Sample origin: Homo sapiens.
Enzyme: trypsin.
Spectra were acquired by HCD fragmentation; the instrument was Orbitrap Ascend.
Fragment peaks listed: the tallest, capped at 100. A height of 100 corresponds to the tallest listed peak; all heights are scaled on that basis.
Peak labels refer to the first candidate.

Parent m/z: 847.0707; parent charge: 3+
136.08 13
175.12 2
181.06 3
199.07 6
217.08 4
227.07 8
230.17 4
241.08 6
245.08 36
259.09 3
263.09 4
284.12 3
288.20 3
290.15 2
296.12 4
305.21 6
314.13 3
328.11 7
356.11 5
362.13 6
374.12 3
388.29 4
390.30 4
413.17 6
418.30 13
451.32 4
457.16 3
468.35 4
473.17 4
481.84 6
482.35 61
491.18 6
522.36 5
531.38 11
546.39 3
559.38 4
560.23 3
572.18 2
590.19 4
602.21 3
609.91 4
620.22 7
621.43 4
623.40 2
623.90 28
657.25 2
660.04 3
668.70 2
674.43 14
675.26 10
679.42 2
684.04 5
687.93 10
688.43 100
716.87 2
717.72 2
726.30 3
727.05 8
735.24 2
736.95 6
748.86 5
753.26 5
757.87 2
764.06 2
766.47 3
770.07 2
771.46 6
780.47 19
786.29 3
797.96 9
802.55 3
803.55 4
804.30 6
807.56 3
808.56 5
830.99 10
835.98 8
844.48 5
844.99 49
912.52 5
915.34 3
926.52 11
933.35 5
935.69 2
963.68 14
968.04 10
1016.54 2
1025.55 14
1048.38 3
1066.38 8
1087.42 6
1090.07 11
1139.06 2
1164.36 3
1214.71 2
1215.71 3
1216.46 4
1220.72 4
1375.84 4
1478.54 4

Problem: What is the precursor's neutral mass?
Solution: M = (m/z − 1.00728) × 3 = 2538.190 Da.

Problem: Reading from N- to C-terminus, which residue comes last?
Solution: Aspartate, i.e. D.

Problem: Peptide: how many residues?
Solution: It has 16 residues.

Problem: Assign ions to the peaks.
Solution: 263.09 y2 | 1164.36 y9 | 418.30 b1 | 531.38 b2 | 963.68 b3 | 482.35 b3^2+ | 559.38 b5^2+ | 623.90 b6^2+ | 1375.84 b7 | 688.43 b7^2+ | 736.95 b8^2+ | 780.47 b9^2+ | 844.99 b10^2+ | 926.52 b11^2+ | 1139.06 b14^2+ | 245.08 y2-H2O | 374.12 y3-H2O | 590.19 y5-H3PO4 | 753.26 y6-H3PO4 | 1066.38 y9-H3PO4 | 1478.54 y13-H3PO4 | 522.36 b4-NH3^2+ | 679.42 b7-H2O^2+ | 771.46 b9-H2O^2+ | 835.98 b10-H2O^2+ | 968.04 b12-H3PO4^2+ | 1025.55 b13-H3PO4^2+ | 1090.07 b14-H3PO4^2+ | 390.30 a1 | 935.69 a3 | 199.07 internal-SE-H2O | 217.08 internal-SE | 241.08 internal-EE-H2O | 259.09 internal-EE | 284.12 internal-PGE | 296.12 internal-EPS-H2O | 314.13 internal-EPS | 413.17 internal-PGEE | 546.39 internal-LK(tmtpro) | 136.08 Imm-Y | 305.21 tag ion

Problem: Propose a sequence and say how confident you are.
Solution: (tmtpro)-LLK(tmtpro)PGEEPSEYT(ph)DEED
Match confidence: 95%